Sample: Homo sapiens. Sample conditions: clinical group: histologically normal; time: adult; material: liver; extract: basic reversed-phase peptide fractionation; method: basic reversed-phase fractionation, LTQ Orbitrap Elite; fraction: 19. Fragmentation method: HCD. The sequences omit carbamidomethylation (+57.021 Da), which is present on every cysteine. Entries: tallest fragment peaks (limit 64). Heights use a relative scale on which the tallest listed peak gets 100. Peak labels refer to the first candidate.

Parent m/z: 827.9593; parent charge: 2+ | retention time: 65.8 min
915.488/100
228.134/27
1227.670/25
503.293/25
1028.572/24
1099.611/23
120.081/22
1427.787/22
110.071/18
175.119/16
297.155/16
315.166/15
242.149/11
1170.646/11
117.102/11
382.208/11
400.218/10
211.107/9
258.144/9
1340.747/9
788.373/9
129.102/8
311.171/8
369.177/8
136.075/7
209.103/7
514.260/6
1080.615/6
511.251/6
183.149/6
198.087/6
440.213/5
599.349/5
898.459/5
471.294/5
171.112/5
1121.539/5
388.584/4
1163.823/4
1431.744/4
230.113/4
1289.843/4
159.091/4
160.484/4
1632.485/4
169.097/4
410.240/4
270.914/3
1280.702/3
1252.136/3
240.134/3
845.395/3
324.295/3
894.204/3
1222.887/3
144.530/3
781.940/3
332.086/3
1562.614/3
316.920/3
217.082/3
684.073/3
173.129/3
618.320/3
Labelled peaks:
y8 915.488
b2 228.134
y12 1227.670
y4 503.293
y9 1028.572
y10 1099.611
y14 1427.787
y1 175.119
b3-H2O 297.155
b3 315.166
int. LQ 242.149
y11 1170.646
b2-NH3 211.107
int. SLG 258.144
y13 1340.747
y8-NH3 898.459
int. LG 171.112
b4-H2O 410.240
int. SLG-H2O 240.134
y5 618.320
Ranking: {"VQSLGAAIPTVDLQSR": "almost certain, 99%"}
PTMs: none
Monoisotopic mass: 1653.9050 Da
From protein: Flavin-containing monooxygenase 3 (FMO3, P31513)
Species: Homo sapiens